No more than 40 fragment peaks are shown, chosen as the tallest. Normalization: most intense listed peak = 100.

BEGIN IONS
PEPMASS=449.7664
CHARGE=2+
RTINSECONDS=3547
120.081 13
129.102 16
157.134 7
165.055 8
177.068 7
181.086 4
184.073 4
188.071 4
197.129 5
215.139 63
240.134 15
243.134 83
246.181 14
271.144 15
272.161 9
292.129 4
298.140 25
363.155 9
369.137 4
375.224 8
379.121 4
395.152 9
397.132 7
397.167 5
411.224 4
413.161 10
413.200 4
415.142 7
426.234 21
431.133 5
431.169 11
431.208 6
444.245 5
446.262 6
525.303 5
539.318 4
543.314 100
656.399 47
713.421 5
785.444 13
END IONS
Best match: IEIPAEKV
Confidence in the match: 99%
PTMs: none
Precursor neutral mass: 897.518 Da
Fragment annotation:
mz,ion
215.139,a2
243.134,b2
246.181,y2
272.161,y5++
298.140,internal PAE
375.224,y3
411.224,internal EIPA
426.234,internal PAEK
446.262,y4
525.303,y5-H2O
543.314,y5
656.399,y6
785.444,y7

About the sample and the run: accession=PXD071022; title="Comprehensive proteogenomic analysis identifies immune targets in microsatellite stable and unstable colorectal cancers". The sample under study is from Homo sapiens. Recorded for this sample: material: primary tumor tissue (large intestine); clinical group: colorectal adenocarcinoma; extract: HLA class I peptides (W6/32 immunoprecipitation). Peptides analyzed as is, no protease digest. Recorded on Orbitrap Ascend.